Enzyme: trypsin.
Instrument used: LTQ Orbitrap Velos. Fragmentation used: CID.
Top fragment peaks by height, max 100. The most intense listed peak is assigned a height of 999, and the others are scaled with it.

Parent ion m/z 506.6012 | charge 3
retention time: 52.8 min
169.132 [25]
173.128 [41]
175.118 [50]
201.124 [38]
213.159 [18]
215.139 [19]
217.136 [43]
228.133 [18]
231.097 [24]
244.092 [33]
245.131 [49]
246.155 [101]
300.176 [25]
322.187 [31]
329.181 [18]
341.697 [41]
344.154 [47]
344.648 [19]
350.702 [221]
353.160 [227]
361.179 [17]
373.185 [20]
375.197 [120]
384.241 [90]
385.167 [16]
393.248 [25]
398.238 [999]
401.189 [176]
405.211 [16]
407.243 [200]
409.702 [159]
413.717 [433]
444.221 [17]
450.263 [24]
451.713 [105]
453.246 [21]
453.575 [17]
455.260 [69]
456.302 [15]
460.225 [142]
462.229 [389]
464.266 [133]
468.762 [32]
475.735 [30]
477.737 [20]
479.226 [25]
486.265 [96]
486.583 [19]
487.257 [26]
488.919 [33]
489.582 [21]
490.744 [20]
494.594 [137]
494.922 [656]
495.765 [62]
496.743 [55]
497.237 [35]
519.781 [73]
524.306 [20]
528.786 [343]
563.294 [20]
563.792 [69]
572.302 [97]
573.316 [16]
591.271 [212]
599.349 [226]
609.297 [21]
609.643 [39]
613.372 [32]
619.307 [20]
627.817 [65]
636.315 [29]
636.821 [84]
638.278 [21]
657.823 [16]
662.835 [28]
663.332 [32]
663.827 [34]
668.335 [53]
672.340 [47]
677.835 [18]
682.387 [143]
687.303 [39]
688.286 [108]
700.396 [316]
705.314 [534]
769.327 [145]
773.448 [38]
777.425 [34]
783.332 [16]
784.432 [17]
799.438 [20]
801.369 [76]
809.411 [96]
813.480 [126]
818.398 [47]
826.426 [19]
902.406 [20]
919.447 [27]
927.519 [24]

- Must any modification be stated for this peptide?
  No, nothing to report.

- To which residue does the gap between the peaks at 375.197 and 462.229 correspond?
  The residue mass of serine (S) is 87.032, which matches the gap of 87.032.

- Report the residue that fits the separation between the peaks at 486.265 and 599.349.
  The spacing of 113.084 matches leucine or isoleucine (L/I), whose residue mass is 113.084.

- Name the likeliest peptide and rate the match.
  RTDLLTINESEAR - high, 99%

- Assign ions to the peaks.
  y_1 175.118
LT internal 215.139
IN internal 228.133
NE internal 244.092
y_2 246.155
b_5++ 300.176
TIN internal 329.181
b_6-H2O++ 341.697
y_6-H2O++ 344.154
y_6-NH3++ 344.648
b_6++ 350.702
y_6++ 353.160
b_3 373.185
y_3 375.197
b_7-H2O++ 398.238
y_7-NH3++ 401.189
b_7++ 407.243
y_7++ 409.702
y_4-H2O 444.221
y_8-NH3++ 451.713
b_8-H2O++ 455.260
y_8++ 460.225
y_4 462.229
b_8++ 464.266
b_4 486.265
b_9-H2O++ 519.781
b_9++ 528.786
b_10-H2O++ 563.294
b_10-NH3++ 563.792
b_10++ 572.302
y_5 591.271
b_5 599.349
b_11-H2O++ 627.817
b_11++ 636.821
b_12-H2O++ 663.332
b_12-NH3++ 663.827
b_12++ 672.340
b_6-H2O 682.387
y_6-H2O 687.303
y_6-NH3 688.286
b_6 700.396
y_6 705.314
y_7-NH3 801.369
b_7 813.480
y_7 818.398
y_8 919.447
b_8 927.519

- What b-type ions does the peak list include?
  b3, b4, b5, b6, b7, b8, b9, b10, b11 and b12.

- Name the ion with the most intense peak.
  The peak at m/z 398.238 comes from b_7-H2O++, that is, the first 7 residues (RTDLLTI), charge 2+ after loss of water.

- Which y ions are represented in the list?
  y1, y2, y3, y4, y5, y6, y7 and y8.